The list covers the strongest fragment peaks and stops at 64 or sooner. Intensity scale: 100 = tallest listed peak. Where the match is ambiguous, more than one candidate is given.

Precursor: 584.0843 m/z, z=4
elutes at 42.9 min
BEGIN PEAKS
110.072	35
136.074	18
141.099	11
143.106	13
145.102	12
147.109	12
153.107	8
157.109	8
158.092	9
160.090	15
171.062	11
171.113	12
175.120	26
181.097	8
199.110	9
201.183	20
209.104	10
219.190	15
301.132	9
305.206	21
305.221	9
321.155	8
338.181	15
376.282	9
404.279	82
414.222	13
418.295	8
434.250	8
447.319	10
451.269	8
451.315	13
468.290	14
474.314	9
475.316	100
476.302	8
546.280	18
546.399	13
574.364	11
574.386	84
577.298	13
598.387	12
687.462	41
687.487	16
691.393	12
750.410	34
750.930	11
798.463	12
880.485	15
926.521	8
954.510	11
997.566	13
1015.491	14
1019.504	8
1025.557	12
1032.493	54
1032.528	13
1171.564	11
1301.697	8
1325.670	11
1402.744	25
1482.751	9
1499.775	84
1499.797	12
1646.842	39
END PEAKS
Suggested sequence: (itraq8)-VAVLFPTLRPGGFQAHYR
P(correct): 0.99
Competing matches: none found
Modified residues: an iTRAQ 8-plex tag on the N-terminus
Formula: C103[13C]7H169N30[15N]O25
Calculated monoisotopic mass: 2332.3111 Da
Precursor error: -1.3 ppm
Backbone bonds with an ion: 11 of 17
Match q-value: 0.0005
Protein: Sequestosome-1 (Sqstm1, Q64337)
Residues: 51-68
Peak annotations: 175.120 = y1 | 338.181 = y2 | 546.280 = y4 | 1032.493 = y9 | 1301.697 = y11 | 1402.744 = y12 | 1499.797 = y13 | 750.410 = y13^2 | 1646.842 = y14 | 880.485 = y15^2 | 404.279 = b1 | 475.316 = b2 | 574.386 = b3 | 687.462 = b4 | 157.109 = y1-H2O | 158.092 = y1-NH3 | 321.155 = y2-NH3 | 1015.491 = y9-NH3 | 1171.564 = y10-NH3 | 1482.751 = y13-NH3 | 376.282 = a1 | 447.319 = a2 | 546.399 = a3 | 171.113 = int AV | 209.104 = int AH | 301.132 = int HY | 468.290 = int PTLR | 110.072 = Imm-H | 136.074 = Imm-Y

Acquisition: Organism(s): Mus musculus. Recorded for this sample: material: cultured fibroblast cells; time: 24 h treatment; medium: DMEM with 10% fetal bovine serum; mixed in run: normal NIH-3T3 and Ras-transformed NIH-3T3 cells treated with vehicle (DMSO), geldanamycin, PU-H71 or pochoxime A. The enzyme used for digestion was trypsin. The instrument used was TripleTOF 5600.